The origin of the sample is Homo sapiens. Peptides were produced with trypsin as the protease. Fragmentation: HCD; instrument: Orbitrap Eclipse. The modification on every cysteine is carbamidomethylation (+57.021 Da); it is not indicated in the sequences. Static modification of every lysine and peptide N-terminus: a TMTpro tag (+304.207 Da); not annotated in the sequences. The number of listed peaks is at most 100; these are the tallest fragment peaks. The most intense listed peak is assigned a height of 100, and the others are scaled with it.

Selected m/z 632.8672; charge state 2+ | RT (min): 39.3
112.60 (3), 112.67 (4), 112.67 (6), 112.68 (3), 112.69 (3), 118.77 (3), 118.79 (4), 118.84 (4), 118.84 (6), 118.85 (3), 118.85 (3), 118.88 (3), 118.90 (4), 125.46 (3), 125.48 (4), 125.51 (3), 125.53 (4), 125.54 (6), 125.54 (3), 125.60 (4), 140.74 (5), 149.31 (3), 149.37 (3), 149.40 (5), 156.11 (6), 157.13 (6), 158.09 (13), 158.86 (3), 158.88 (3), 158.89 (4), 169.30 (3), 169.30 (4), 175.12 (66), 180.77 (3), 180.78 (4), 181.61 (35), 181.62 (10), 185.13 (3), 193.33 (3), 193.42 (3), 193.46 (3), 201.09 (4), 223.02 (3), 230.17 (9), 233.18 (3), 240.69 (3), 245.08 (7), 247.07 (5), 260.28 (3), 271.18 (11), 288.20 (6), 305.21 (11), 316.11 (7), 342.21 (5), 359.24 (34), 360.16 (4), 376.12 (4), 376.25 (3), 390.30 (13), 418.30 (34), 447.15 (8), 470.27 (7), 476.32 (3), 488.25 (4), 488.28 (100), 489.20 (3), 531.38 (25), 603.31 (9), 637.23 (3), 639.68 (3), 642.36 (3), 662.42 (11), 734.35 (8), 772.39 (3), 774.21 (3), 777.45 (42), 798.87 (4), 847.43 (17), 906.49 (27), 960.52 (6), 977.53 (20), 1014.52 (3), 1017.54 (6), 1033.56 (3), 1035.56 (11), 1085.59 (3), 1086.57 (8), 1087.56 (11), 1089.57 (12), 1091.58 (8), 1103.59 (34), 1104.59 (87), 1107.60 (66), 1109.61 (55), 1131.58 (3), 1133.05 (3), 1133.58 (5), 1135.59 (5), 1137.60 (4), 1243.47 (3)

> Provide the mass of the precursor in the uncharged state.
1263.720 Da, found by subtracting 1.00728 from the m/z and multiplying the difference by 2.

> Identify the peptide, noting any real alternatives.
{"LIMDEALR": "99%"}

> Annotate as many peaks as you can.
internal AL-CO	157.13
y1-NH3	158.09
y1	175.12
internal AL	185.13
internal EA	201.09
internal DE	245.08
internal MD	247.07
y2-NH3	271.18
y2	288.20
tag ion	305.21
internal DEA	316.11
y3-NH3	342.21
y3	359.24
internal IMD	360.16
internal MDE	376.12
a1	390.30
b1	418.30
internal MDEA	447.15
y4-H2O	470.27
y4	488.28
internal IMDE	489.20
b2	531.38
y5	603.31
b3	662.42
y6	734.35
b4	777.45
y7	847.43
b5	906.49
b6	977.53

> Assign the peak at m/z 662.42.
Assignment for m/z 662.42: b3, i.e. the first 3 residues (LIM), charge 1+.

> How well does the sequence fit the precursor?
Error in ppm: +1.3 (calculated m/z 632.8664).